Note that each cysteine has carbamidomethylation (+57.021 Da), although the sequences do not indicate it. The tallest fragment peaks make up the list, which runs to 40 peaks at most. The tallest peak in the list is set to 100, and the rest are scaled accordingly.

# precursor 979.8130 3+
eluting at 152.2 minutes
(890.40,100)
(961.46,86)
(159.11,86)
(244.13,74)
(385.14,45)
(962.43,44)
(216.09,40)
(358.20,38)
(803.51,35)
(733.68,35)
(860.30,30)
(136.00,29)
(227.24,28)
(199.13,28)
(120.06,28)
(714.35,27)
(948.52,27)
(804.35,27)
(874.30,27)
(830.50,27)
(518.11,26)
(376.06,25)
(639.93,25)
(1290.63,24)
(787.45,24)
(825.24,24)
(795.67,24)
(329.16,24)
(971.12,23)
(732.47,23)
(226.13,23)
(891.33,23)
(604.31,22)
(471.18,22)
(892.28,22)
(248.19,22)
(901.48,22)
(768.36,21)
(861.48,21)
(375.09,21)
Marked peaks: imm(F) 120.06, imm(W) 159.11, a2 216.09, b2-H2O 226.13, b2 244.13, y2 248.19, b3 358.20, y3 385.14, b4 518.11, b10 2+ 604.31, b11 2+ 639.93, b13 2+ 768.36, y7 803.51, b14 2+ 825.24, y15 2+ 830.50, b7 860.30, b7 isotope 861.48, y8 890.40, y8 isotope 891.33, y17 2+ 901.48, y9 961.46, y9 isotope 962.43, y23 2+ 1290.63
Matches: {"NENCTLQFEAAWALTNIASGTFLHTK": "probable, 90%"}
Modified residues: only the fixed ones
Molecular formula: C130H197N35O41S
Error: +1.5 ppm
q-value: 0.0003
Measured neutral mass: 2936.417 Da

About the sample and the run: The digest was prepared with trypsin. Fragmentation type: HCD. Fragment tolerance: 0.5 m/z.